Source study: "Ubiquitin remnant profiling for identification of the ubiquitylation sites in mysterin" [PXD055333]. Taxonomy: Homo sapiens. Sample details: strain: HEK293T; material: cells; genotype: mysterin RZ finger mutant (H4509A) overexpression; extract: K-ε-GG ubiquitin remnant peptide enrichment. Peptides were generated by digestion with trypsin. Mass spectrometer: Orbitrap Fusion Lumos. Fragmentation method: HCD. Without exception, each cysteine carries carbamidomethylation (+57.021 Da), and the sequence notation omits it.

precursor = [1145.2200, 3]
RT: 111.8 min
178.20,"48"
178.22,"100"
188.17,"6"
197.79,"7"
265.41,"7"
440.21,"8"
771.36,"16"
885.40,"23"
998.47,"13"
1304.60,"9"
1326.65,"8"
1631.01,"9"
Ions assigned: 771.36 y7, 885.40 y8, 998.47 y9, 440.21 int. PIND
Ranking:
1. DK[+114.0429]LDTLVDFPINDLDMSEFLINPNAGPCR, probability 60%